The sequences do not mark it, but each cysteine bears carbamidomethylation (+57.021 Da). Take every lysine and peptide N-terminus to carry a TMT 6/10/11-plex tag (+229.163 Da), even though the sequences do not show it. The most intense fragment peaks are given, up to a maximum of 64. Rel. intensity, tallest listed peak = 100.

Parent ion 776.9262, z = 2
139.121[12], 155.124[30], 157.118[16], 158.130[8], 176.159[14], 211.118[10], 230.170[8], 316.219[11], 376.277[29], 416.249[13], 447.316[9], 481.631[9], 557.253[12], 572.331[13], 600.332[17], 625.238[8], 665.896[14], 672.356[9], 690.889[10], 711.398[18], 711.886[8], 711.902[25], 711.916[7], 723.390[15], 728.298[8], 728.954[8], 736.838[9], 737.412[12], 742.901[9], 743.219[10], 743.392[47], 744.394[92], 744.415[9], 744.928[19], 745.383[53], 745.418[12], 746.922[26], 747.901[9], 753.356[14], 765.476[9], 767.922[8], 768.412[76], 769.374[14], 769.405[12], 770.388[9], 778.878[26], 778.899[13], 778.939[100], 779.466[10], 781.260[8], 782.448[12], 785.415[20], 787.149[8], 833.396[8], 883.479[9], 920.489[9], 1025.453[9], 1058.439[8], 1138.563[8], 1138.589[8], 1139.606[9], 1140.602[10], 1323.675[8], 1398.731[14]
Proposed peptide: NAGQANYSAAK (medium)
Fragment annotation: 768.412 [p-NH3^2] | 376.277 [y1] | 785.415 [b6] | 600.332 [b4] | 316.219 [a1] | 447.316 [y2] | 230.170 [tag ion] | 1138.589 [y9] | 767.922 [p-H2O^2]

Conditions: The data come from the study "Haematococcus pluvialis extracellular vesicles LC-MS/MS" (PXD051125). The study profiles the proteins of extracellular vesicles isolated from the culture medium of the microalga Haematococcus pluvialis at three growth stages (green vegetative motile, green nonmotile, red nonmotile cyst), grown under high light and sodium acetate stress. Two biological replicates per stage were TMT-labelled, pooled, and fractionated by HPLC before LC-MS/MS. Sample details: organism: Haematococcus pluvialis; material: extracellular vesicles from culture medium; treatment: high light (350 µmol/m2/s) and sodium acetate (45 mM) stress; extract: exosome protein extraction kit, tryptic peptides; method: TMT labelling, HPLC fractionation, LC-MS/MS. Proteolytic enzyme: trypsin.